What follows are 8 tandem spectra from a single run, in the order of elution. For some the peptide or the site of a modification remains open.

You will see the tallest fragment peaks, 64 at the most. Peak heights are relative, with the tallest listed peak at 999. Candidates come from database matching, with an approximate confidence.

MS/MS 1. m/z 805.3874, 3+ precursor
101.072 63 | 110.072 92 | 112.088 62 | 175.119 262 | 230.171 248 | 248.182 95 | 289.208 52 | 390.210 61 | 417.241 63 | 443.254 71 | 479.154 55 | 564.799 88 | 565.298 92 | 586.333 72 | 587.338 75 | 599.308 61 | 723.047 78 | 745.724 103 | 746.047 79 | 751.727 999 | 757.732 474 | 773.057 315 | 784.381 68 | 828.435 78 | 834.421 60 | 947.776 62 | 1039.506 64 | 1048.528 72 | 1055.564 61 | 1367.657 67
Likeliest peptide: (+229.16)-SM(+15.99)ESLRQDS(+79.97)LNQNPVSQR - 0.35; else (+229.16)-S(+79.97)M(+15.99)ESLRQDSLNQNPVSQR - 0.35; else (+229.16)-SM(+15.99)ES(+79.97)LRQDSLNQNPVSQR - 0.20
Ions assigned under the best match: 175.119 -> y1; 390.210 -> y3; 586.333 -> y5; 828.435 -> y7; 1055.564 -> y9; 289.208 -> a1; 101.072 -> imm. Q; 112.088 -> imm. R-NH3; 230.171 -> tag ion

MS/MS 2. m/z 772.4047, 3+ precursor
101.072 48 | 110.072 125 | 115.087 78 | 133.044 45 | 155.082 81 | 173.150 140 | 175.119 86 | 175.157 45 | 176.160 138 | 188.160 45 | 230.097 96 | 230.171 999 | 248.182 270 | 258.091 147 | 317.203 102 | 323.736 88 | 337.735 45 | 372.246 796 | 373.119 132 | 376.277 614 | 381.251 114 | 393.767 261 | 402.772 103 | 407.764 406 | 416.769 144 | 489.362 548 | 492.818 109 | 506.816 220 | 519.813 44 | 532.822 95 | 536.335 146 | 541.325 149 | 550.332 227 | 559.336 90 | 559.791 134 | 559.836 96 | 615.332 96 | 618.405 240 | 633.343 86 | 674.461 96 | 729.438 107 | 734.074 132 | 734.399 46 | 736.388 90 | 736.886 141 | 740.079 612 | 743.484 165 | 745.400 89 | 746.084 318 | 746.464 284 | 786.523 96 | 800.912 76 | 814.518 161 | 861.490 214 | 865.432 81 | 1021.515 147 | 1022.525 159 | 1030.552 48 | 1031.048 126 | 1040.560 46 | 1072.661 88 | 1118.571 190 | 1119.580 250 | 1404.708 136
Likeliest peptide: (+229.16)-SK(+229.16)S(+79.97)APTSPC(+57.02)DQELK(+229.16) - 0.85; else (+229.16)-SK(+229.16)SAPT(+79.97)SPC(+57.02)DQELK(+229.16) - 0.05
Ions assigned under the best match: 376.277 -> y1; 489.362 -> y2; 618.405 -> y3; 746.464 -> y4; 861.490 -> y5; 1021.515 -> y6; 1118.571 -> y7; 559.791 -> y7++; 317.203 -> b1; 674.461 -> b2; 337.735 -> b2++; 729.438 -> y4-NH3; 743.484 -> b3-H3PO4; 372.246 -> b3-H3PO4++; 814.518 -> b4-H3PO4; 407.764 -> b4-H3PO4++; 506.816 -> b6-H3PO4++; 550.332 -> b7-H3PO4++; 736.388 -> b10-H3PO4++; 230.097 -> int(PC(+57.02)-CO); 258.091 -> int(PC(+57.02)); 373.119 -> int(PC(+57.02)D); 101.072 -> imm. Q; 133.044 -> imm. C(cam); 230.171 -> tag ion; 736.886 -> b10-H3PO4++ 13C; 1022.525 -> y6 13C; 1119.580 -> y7 13C

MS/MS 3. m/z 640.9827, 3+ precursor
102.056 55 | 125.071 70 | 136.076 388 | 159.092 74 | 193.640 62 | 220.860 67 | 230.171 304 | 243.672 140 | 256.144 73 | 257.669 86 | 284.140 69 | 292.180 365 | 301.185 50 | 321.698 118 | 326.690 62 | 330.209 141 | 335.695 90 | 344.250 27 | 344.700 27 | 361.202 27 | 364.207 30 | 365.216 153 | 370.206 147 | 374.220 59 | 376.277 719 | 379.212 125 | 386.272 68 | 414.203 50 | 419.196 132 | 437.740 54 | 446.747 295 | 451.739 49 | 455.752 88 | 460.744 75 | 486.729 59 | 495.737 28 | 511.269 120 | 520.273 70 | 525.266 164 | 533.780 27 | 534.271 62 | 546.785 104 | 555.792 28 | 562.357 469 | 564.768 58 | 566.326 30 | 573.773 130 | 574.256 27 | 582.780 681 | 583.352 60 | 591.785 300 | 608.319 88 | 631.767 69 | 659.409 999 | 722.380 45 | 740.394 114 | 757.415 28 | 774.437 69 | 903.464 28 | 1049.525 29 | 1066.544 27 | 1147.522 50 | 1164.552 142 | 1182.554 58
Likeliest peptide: (+229.16)-RQS(+79.97)SSYEDPWK(+229.16) - 0.75; else (+229.16)-RQSS(+79.97)SYEDPWK(+229.16) - 0.15; else (+229.16)-RQSSS(+79.97)YEDPWK(+229.16) - 0.10
Ions assigned under the best match: 376.277 -> y1; 562.357 -> y2; 659.409 -> y3; 330.209 -> y3++; 774.437 -> y4; 1066.544 -> y6; 533.780 -> y6++; 386.272 -> b1; 193.640 -> b1++; 257.669 -> b2++; 574.256 -> b7++; 631.767 -> b8++; 321.698 -> y3-NH3++; 583.352 -> b3-H3PO4; 292.180 -> b3-H3PO4++; 335.695 -> b4-H3PO4++; 757.415 -> b5-H3PO4; 379.212 -> b5-H3PO4++; 419.196 -> b5-H2O++; 460.744 -> b6-H3PO4++; 1049.525 -> b7-H3PO4; 525.266 -> b7-H3PO4++; 1164.552 -> b8-H3PO4; 582.780 -> b8-H3PO4++; 608.319 -> precursor-H3PO4+++; 256.144 -> int(PW-CO); 284.140 -> int(PW); 102.056 -> imm. E; 136.076 -> imm. Y; 159.092 -> imm. W; 230.171 -> tag ion

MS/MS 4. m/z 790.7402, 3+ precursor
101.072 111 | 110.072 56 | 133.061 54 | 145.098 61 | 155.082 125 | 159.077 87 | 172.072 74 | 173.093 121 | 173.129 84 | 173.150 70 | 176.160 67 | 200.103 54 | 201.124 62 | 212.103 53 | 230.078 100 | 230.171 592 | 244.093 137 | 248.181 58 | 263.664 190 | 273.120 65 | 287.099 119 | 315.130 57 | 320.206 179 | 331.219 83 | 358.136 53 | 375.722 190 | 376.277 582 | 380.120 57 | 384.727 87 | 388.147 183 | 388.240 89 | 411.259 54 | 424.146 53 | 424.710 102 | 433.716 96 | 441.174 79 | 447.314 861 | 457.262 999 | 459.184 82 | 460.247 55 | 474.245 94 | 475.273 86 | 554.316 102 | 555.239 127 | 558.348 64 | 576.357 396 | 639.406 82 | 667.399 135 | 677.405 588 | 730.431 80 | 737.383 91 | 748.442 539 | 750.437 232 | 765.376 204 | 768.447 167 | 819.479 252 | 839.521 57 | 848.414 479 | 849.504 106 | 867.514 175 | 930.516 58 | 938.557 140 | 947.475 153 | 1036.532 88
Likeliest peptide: (+229.16)-TGS(+79.97)PLTVATGNDQAATEAK(+229.16) - 0.99
Ions assigned: 376.277 -> y1; 447.314 -> y2; 576.357 -> y3; 677.405 -> y4; 748.442 -> y5; 819.479 -> y6; 331.219 -> b1; 388.240 -> b2; 555.239 -> b3; 765.376 -> b5; 1036.532 -> b8; 558.348 -> y3-H2O; 730.431 -> y5-H2O; 930.516 -> y7-NH3; 457.262 -> b3-H3PO4; 554.316 -> b4-H3PO4; 667.399 -> b5-H3PO4; 768.447 -> b6-H3PO4; 848.414 -> b6-H2O; 867.514 -> b7-H3PO4; 947.475 -> b7-H2O; 938.557 -> b8-H3PO4; 737.383 -> a5; 145.098 -> int(AT-CO); 155.082 -> int(AT-H2O); 159.077 -> int(TG); 172.072 -> int(GN); 173.093 -> int(AT); 173.129 -> int(TV-CO); 200.103 -> int(QA); 201.124 -> int(TV); 230.078 -> int(ND); 244.093 -> int(DQ); 273.120 -> int(TGN); 287.099 -> int(GND); 315.130 -> int(DQA); 358.136 -> int(NDQ); 388.147 -> int(TGND); 411.259 -> int(PLTV); 101.072 -> imm. Q; 230.171 -> tag ion

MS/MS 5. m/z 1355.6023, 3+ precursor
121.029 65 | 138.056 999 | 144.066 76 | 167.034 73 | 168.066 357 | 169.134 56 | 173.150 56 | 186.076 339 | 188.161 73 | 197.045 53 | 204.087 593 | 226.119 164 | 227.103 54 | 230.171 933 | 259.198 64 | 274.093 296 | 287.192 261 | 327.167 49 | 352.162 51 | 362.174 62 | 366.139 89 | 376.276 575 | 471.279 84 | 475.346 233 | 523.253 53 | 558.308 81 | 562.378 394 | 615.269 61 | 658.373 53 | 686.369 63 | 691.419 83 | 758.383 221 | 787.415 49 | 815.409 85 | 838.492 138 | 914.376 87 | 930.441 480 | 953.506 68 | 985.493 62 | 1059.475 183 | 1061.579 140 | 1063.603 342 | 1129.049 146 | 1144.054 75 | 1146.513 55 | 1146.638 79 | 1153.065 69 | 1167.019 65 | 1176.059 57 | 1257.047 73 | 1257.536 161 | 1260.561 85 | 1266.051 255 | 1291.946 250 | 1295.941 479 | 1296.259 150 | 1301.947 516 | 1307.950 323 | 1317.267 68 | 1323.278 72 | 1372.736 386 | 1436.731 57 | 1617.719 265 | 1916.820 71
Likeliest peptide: (+229.16)-GPSSQEDESGGLEDSPDRGAC(+57.02)ST(+79.97)PEM(+15.99)PQFESVK(+229.16) - 0.65; else (+229.16)-GPSSQEDESGGLEDSPDRGAC(+57.02)S(+79.97)TPEM(+15.99)PQFESVK(+229.16) - 0.20; else (+229.16)-GPSSQEDESGGLEDS(+79.97)PDRGAC(+57.02)STPEM(+15.99)PQFESVK(+229.16) - 0.10
Ions assigned under the best match: 376.276 -> y1; 475.346 -> y2; 562.378 -> y3; 691.419 -> y4; 838.492 -> y5; 1063.603 -> y7; 1436.731 -> y10; 287.192 -> b1; 471.279 -> b3; 558.308 -> b4; 686.369 -> b5; 815.409 -> b6; 930.441 -> b7; 1059.475 -> b8; 1146.513 -> b9; 1260.561 -> b11; 1617.719 -> b14; 1916.820 -> b17; 1146.638 -> y8-CH4SO; 1372.736 -> y10-CH4SO; 1266.051 -> b23-H3PO4++; 259.198 -> a1; 658.373 -> a5; 787.415 -> a6; 230.171 -> tag ion

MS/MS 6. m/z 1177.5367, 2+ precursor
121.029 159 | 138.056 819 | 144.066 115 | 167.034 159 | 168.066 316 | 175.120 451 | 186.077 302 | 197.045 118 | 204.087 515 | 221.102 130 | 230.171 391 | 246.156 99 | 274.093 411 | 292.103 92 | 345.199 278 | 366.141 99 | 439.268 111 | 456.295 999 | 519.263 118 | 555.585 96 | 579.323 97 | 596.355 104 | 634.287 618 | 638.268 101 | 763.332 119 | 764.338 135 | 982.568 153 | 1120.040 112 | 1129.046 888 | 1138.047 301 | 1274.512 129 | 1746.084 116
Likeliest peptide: (+229.16)-DSSDEHC(+57.02)VDISSVGT(+79.97)PLAR - 0.90
Ions assigned: 175.120 -> y1; 246.156 -> y2; 456.295 -> y4; 345.199 -> b1; 519.263 -> b3; 634.287 -> b4; 763.332 -> b5; 1274.512 -> b9; 439.268 -> y4-NH3; 596.355 -> y6-H3PO4; 982.568 -> y10-H3PO4; 230.171 -> tag ion

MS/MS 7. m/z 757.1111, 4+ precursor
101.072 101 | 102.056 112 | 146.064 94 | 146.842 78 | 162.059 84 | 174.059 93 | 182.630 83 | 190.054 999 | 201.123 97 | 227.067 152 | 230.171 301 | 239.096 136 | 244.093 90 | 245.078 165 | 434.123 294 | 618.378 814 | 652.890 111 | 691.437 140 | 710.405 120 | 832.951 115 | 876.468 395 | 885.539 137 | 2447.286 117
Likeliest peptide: (+42.01)-M(+15.99)EDIDQSSLVSSSADS(+79.97)PPRPPPAFK(+229.16) - 0.90
Ions assigned: 691.437 -> y4; 885.539 -> y6; 618.378 -> y9++; 190.054 -> b1; 434.123 -> b3; 652.890 -> y10-H3PO4++; 710.405 -> y11-H3PO4++; 832.951 -> y14-H3PO4++; 876.468 -> y15-H3PO4++; 162.059 -> a1; 201.123 -> int(SL); 227.067 -> int(ED-H2O); 244.093 -> int(DQ); 245.078 -> int(ED); 101.072 -> imm. Q; 102.056 -> imm. E; 230.171 -> tag ion

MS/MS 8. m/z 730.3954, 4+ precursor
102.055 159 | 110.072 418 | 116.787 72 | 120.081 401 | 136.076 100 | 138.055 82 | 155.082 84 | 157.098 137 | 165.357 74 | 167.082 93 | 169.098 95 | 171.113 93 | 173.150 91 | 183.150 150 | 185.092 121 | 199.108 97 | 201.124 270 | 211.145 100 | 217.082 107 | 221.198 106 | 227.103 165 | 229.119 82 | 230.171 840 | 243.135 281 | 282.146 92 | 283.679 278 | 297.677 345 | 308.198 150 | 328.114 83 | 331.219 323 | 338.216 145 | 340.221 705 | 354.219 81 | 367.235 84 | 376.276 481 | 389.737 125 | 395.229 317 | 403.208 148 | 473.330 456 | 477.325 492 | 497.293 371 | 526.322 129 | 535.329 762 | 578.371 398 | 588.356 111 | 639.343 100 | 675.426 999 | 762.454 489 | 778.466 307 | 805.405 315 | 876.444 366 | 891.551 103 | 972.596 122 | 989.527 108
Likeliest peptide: (+229.16)-TPS(+79.97)PLALEDTVELSSPPLSPTTK(+229.16) - 0.98
Ions assigned: 376.276 -> y1; 477.325 -> y2; 578.371 -> y3; 675.426 -> y4; 338.216 -> y4++; 762.454 -> y5; 972.596 -> y7; 535.329 -> y8++; 331.219 -> b1; 805.405 -> b5; 876.444 -> b6; 989.527 -> b7; 526.322 -> y8-H2O++; 497.293 -> b3-H3PO4; 778.466 -> b6-H3PO4; 891.551 -> b7-H3PO4; 157.098 -> int(SP-CO); 167.082 -> int(SP-H2O); 171.113 -> int(PT-CO); 183.150 -> int(PL-CO); 185.092 -> int(SP); 199.108 -> int(PT); 201.124 -> int(TV); 211.145 -> int(PL); 217.082 -> int(DT); 229.119 -> int(VE); 243.135 -> int(LE); 282.146 -> int(SPP); 308.198 -> int(PPL); 395.229 -> int(SPPL); 102.055 -> imm. E; 230.171 -> tag ion

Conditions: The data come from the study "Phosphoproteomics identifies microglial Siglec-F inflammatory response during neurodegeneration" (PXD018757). Material from Mus musculus was analysed. Sample details: method: TMT labelled, phosphopeptide enrichment, LC-MS/MS. The peptides come from proteins digested with trypsin. Fragmented using HCD.